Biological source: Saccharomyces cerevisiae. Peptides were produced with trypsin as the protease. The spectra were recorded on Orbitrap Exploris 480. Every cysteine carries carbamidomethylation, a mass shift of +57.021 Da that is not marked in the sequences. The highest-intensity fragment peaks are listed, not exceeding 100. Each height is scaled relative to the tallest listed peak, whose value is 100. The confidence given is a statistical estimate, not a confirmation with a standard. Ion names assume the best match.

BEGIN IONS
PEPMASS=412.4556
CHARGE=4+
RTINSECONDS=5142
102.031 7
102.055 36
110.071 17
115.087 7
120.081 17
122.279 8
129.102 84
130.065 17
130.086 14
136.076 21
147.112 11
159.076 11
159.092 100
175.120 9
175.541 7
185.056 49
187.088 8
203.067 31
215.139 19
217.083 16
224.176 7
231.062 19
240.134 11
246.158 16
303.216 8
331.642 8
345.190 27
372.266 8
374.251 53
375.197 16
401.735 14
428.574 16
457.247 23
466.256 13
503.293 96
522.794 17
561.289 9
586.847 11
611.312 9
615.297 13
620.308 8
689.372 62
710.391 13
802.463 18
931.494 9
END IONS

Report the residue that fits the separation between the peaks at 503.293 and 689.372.
A gap of 186.079 fits tryptophan (W), residue mass 186.079.

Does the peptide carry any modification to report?
Nope.

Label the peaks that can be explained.
W immonium (159.092), y4+ (503.293), y1-H2O+ (129.102), y5+ (689.372), y3+ (374.251), E immonium (102.055), a2+ (203.067), y5++ (345.190), y7-H2O++ (457.247), b2+ (231.062), y6+ (802.463), y8++ (522.794), y1-NH3+ (130.086), y6++ (401.735), y7++ (466.256), y9++ (586.847), y1+ (147.112), y7+ (931.494), y2+ (303.216)

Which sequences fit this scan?
DDDEKLELWEARK (confident)

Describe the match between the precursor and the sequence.
The computed m/z is 412.4560; the error is therefore -0.9 ppm.

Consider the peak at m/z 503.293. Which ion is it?
The m/z 503.293 peak is y4+, meaning the last 4 residues (EARK), charge 1+.